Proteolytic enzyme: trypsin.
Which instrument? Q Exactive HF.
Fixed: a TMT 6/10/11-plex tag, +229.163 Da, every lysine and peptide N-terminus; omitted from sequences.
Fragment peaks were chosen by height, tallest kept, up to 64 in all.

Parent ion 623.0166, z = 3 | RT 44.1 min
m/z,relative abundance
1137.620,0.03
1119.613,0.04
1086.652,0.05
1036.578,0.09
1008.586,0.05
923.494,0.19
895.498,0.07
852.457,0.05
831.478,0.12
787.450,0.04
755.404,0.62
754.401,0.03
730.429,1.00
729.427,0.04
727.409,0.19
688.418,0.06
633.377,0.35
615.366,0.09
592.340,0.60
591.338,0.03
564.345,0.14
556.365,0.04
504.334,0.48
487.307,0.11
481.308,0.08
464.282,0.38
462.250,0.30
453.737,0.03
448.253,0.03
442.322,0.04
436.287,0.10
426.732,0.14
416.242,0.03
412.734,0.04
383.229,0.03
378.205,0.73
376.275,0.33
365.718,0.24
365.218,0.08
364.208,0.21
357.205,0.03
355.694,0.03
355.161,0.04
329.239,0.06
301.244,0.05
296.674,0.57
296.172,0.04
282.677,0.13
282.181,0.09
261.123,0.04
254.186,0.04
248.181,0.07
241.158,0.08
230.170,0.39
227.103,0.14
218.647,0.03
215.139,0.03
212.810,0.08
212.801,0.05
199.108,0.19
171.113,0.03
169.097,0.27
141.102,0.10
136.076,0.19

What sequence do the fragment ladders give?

The precursor appears at m/z 623.0166 with charge 3+; its neutral mass is 1866.028 Da.

Series: y; read from: C-terminus; start: water plus a proton (19.018):
y1 376.275: +357.257 = K(+229.16)
y2 504.334: +128.059 = Q
y3 633.377: +129.043 = E
y4 730.429: +97.052 = P
y5 831.478: +101.049 = T
MH+ exceeds the last y ion by 1035.56, corresponding to unidentified residues

b series, N-terminal residue first, counted from a proton (1.007):
b2 464.282: +463.275 = a gap, perhaps A + Y, or F + S, or H + P, after taking off the terminal +229.16
b3 592.340: +128.058 = Q
b4 755.404: +163.064 = Y
b5 852.457: +97.053 = P
b6 923.494: +71.037 = A
b7 1036.578: +113.084 = L/I
b8 1137.620: +101.042 = T

Sequence with mass gaps: <463.275>QYPALTPEQK. Any L could be I.

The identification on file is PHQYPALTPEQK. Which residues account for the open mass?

- [TMT6plex]-PH: calculated 463.275, observed 463.275
Whole peptide: calculated 1866.041 Da, measured 1866.028.

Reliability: 99%
Ion assignments: 376.275 -> y1; 504.334 -> y2; 633.377 -> y3; 730.429 -> y4; 365.718 -> y4(2+); 831.478 -> y5; 416.242 -> y5(2+); 464.282 -> b2; 592.340 -> b3; 296.674 -> b3(2+); 755.404 -> b4; 378.205 -> b4(2+); 852.457 -> b5; 426.732 -> b5(2+); 923.494 -> b6; 462.250 -> b6(2+); 1036.578 -> b7; 1137.620 -> b8; 487.307 -> y2-NH3; 615.366 -> y3-H2O; 357.205 -> y4-NH3(2+); 453.737 -> b6-NH3(2+); 1119.613 -> b8-H2O; 436.287 -> a2; 564.345 -> a3; 727.409 -> a4; 895.498 -> a6; 1008.586 -> a7; 141.102 -> int. PA-CO; 169.097 -> int. PA; 171.113 -> int. TP-CO; 199.108 -> int. TP; 215.139 -> int. LT; 227.103 -> int. PE; 261.123 -> int. YP; 282.181 -> int. PAL; 355.161 -> int. PEQ; 383.229 -> int. PALT; 136.076 -> imm Y; 230.170 -> intact tag